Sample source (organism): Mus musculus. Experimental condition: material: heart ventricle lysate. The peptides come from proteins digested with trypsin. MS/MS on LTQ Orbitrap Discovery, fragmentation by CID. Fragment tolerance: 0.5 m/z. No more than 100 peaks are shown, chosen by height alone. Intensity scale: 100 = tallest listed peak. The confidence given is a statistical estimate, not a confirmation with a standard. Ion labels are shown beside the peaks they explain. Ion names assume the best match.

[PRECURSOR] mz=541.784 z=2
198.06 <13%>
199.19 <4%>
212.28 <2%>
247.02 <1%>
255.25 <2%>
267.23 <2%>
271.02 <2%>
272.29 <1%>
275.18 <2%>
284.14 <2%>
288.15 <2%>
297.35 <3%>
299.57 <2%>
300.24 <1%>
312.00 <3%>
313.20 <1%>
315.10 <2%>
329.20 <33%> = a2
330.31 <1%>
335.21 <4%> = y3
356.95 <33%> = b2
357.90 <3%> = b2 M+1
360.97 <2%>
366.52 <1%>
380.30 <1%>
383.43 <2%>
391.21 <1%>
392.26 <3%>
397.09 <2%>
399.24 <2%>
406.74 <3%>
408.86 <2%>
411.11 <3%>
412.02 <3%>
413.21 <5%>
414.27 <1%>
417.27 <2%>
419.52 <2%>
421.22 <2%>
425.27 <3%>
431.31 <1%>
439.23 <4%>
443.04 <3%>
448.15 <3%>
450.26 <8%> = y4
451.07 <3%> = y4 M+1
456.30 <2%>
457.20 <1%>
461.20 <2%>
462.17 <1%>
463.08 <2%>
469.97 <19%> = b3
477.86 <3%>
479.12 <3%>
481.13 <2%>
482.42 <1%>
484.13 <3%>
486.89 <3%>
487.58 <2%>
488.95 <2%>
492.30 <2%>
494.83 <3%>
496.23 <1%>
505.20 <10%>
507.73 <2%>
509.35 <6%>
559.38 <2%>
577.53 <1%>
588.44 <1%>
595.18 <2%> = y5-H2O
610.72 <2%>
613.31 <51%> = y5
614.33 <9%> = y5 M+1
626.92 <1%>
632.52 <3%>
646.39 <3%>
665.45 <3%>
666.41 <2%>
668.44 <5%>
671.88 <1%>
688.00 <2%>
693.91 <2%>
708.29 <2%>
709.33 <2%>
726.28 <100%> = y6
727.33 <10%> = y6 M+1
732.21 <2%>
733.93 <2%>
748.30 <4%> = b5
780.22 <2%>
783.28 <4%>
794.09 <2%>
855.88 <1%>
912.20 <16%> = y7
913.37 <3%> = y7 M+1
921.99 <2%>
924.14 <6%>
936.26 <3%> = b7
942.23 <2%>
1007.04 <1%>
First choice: (+57.02)-IWIYDTSK (0.85)
Modified residues: carbamidomethylation on the N-terminus
Formula: C51H75N11O15
Calculated mass: 1081.5444 Da
Explained intensity: 60%
Order not fixed by the main ion series: T6-S7